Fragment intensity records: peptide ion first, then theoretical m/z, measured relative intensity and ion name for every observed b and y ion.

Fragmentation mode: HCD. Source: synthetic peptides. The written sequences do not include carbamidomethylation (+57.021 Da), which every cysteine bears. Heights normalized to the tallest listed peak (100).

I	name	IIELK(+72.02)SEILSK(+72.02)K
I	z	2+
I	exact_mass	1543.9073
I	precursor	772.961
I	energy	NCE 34
m/e | rel_int | assignment
----- | ----- | -----
876.504 | 100 | y7+
227.175 | 70 | b2+
1318.746 | 67 | y10+
1076.620 | 62 | y8+
434.261 | 51 | y3+
356.218 | 51 | b3+
547.345 | 47 | y4+
1189.704 | 41 | y9+
347.229 | 33 | y2+
147.113 | 25 | y1+
660.429 | 25 | y5+
443.250 | 21 | b7++
789.472 | 21 | y6+
556.334 | 13 | b9++
885.493 | 8 | b7+
538.814 | 8 | y8++
469.302 | 6 | b4+
595.356 | 5 | y9++
1431.830 | 4 | y11+
//

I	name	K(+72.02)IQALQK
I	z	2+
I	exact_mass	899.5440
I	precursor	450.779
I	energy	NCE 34
m/e | rel_int | assignment
----- | ----- | -----
587.351 | 100 | y5+
147.113 | 75 | y1+
459.293 | 72 | y4+
442.266 | 71 | b3+
700.435 | 61 | y6+
275.171 | 53 | y2+
314.207 | 44 | b2+
388.255 | 38 | y3+
513.303 | 36 | b4+
626.387 | 5 | b5+
//

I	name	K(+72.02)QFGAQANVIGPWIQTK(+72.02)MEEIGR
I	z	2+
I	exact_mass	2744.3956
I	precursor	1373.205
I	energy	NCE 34
m/e | rel_int | assignment
----- | ----- | -----
1616.810 | 100 | y13+
175.119 | 74 | y1+
1729.894 | 62 | y14+
329.182 | 54 | b2+
1163.573 | 39 | y9+
1559.789 | 38 | y12+
1943.005 | 26 | y16+
1006.534 | 25 | b17++
476.250 | 25 | b3+
1035.514 | 25 | y8+
345.224 | 16 | y3+
//

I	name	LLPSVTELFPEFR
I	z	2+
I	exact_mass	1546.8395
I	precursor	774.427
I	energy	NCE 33
m/e | rel_int | assignment
----- | ----- | -----
1038.526 | 100 | y8+
1321.679 | 62 | y11+
695.351 | 53 | y5+
808.435 | 49 | y6+
548.283 | 46 | y4+
175.119 | 45 | y1+
1224.626 | 39 | y10+
937.478 | 39 | y7+
1137.594 | 38 | y9+
322.187 | 33 | y2+
227.175 | 32 | b2+
661.343 | 11 | y11++
//

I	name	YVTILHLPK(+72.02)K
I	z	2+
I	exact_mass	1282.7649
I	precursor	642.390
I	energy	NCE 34
m/e | rel_int | assignment
----- | ----- | -----
444.282 | 100 | y3+
1021.640 | 44 | y8+
263.139 | 33 | b2+
557.366 | 28 | y4+
694.425 | 26 | y5+
807.509 | 25 | y6+
364.187 | 22 | b3+
147.113 | 16 | y1+
511.324 | 15 | y8++
920.593 | 11 | y7+
347.229 | 11 | y2+
404.258 | 10 | y6++
347.716 | 7 | y5++
840.498 | 6 | b7+
560.858 | 6 | y9++
727.414 | 5 | b6+
477.271 | 4 | b4+
460.800 | 4 | y7++
1120.709 | 3 | y9+
1137.667 | 2 | b9+
590.355 | 2 | b5+
//

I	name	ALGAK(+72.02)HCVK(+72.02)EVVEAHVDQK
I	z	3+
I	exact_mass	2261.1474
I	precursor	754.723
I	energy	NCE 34
m/e | rel_int | assignment
----- | ----- | -----
925.474 | 100 | y8+
697.363 | 67 | y6+
626.326 | 66 | y5+
826.405 | 65 | y7+
147.113 | 64 | y1+
1153.585 | 40 | y10+
783.403 | 37 | b13++
1024.542 | 35 | y9+
390.198 | 33 | y3+
185.128 | 32 | b2+
242.150 | 32 | b3+
275.171 | 30 | y2+
463.241 | 24 | y8++
489.267 | 19 | y4+
313.187 | 12 | b4+
936.985 | 11 | b16++
650.362 | 9 | b6+
1353.701 | 8 | y11+
//

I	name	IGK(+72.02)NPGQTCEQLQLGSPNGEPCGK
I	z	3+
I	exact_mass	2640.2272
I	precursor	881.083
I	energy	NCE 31
m/e | rel_int | assignment
----- | ----- | -----
937.922 | 100 | y17++
485.272 | 47 | b4+
371.229 | 40 | b3+
767.405 | 11 | b7+
147.113 | 10 | y1+
1002.431 | 9 | y10+
868.452 | 8 | b8+
639.346 | 6 | b6+
848.920 | 6 | b15++
204.134 | 4 | y2+
643.296 | 4 | b11++
647.282 | 3 | y6+
384.206 | 3 | b7++
1115.515 | 3 | y11+
892.436 | 2 | b16++
461.218 | 2 | y4+
171.113 | 2 | b2+
582.325 | 2 | b5+
945.409 | 2 | y9+
1091.016 | 1 | b20++
763.867 | 1 | b13++
364.165 | 1 | y3+
1030.462 | 1 | y19++
//

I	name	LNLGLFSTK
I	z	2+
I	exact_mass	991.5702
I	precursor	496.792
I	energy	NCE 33
m/e | rel_int | assignment
----- | ----- | -----
228.134 | 100 | b2+
652.366 | 83 | y6+
765.451 | 80 | y7+
335.193 | 37 | y3+
879.493 | 36 | y8+
482.261 | 36 | y4+
595.345 | 26 | y5+
147.113 | 18 | y1+
248.160 | 18 | y2+
341.218 | 5 | b3+
383.229 | 4 | y7++
398.240 | 3 | b4+
//

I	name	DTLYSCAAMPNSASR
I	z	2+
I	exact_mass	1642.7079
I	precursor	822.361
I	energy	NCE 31
m/e | rel_int | assignment
----- | ----- | -----
833.393 | 100 | y8+
631.316 | 79 | y6+
175.119 | 69 | y1+
1151.493 | 60 | y11+
330.166 | 58 | b3+
904.431 | 36 | y9+
762.356 | 35 | y7+
217.082 | 32 | b2+
1064.461 | 25 | y10+
1314.557 | 13 | y12+
534.263 | 7 | y5+
811.329 | 7 | b7+
493.229 | 6 | b4+
420.220 | 5 | y4+
417.200 | 5 | y8++
1427.641 | 3 | y13+
882.366 | 3 | b8+
714.324 | 2 | y13++
1013.407 | 2 | b9+
1110.459 | 1 | b10+
//

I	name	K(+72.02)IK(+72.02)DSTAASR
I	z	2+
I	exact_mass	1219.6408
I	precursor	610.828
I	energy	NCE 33
m/e | rel_int | assignment
----- | ----- | -----
907.448 | 100 | y8+
707.332 | 43 | y7+
592.305 | 27 | y6+
1020.532 | 21 | y9+
175.119 | 16 | y1+
404.225 | 15 | y4+
314.207 | 12 | b2+
514.324 | 6 | b3+
505.273 | 5 | y5+
454.228 | 4 | y8++
262.151 | 3 | y2+
333.188 | 3 | y3+
510.770 | 3 | y9++
629.350 | 2 | b4+
1046.536 | 1 | b9+
409.219 | 1 | b6++
//

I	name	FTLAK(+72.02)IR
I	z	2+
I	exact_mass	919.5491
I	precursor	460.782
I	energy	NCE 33
m/e | rel_int | assignment
----- | ----- | -----
672.440 | 100 | y5+
559.356 | 72 | y4+
773.488 | 37 | y6+
488.319 | 22 | y3+
249.123 | 13 | b2+
175.119 | 12 | y1+
288.203 | 7 | y2+
336.724 | 2 | y5++
280.182 | 1 | y4++
362.207 | 1 | b3+
433.245 | 1 | b4+
//

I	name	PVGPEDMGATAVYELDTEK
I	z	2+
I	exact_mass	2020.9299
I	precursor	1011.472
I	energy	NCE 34
m/e | rel_int | assignment
----- | ----- | -----
1296.632 | 100 | y12+
897.420 | 65 | y7+
1168.573 | 63 | y10+
605.314 | 49 | y5+
1067.526 | 46 | y9+
377.203 | 43 | y3+
1427.672 | 38 | y13+
492.230 | 38 | y4+
147.113 | 34 | y1+
197.128 | 34 | b2+
996.488 | 33 | y8+
734.357 | 29 | y6+
1125.525 | 29 | b12+
1542.699 | 29 | y14+
254.150 | 29 | b3+
1239.610 | 25 | y11+
595.272 | 25 | b6+
480.245 | 21 | b5+
1026.456 | 18 | b11+
276.155 | 16 | y2+
1825.816 | 14 | y17+
854.371 | 14 | b9+
1671.742 | 11 | y15+
//

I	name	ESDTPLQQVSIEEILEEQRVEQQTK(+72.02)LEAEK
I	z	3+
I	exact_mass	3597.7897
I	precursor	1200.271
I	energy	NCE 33
m/e | rel_int | assignment
----- | ----- | -----
1301.166 | 100 | y21++
347.193 | 81 | y3+
476.235 | 59 | y4+
589.319 | 51 | y5+
217.082 | 49 | b2+
147.113 | 45 | y1+
1350.701 | 40 | y22++
433.157 | 34 | b4+
1146.600 | 30 | y9+
276.155 | 29 | y2+
1414.730 | 28 | y23++
1136.587 | 27 | y18++
789.435 | 24 | y6+
890.483 | 24 | y7+
1257.650 | 24 | y20++
332.109 | 21 | b3+
1015.524 | 21 | y16++
1018.542 | 19 | y8+
//

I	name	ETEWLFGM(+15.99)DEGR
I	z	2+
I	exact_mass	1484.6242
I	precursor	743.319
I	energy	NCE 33
m/e | rel_int | assignment
----- | ----- | -----
827.335 | 100 | y7+
680.267 | 68 | y6+
940.419 | 51 | y8+
361.183 | 33 | y3+
360.140 | 31 | b3+
175.119 | 24 | y1+
1126.499 | 23 | y9+
231.098 | 18 | b2+
232.140 | 17 | y2+
546.219 | 11 | b4+
476.210 | 11 | y4+
1255.541 | 6 | y10+
659.304 | 5 | b5+
623.245 | 5 | y5+
//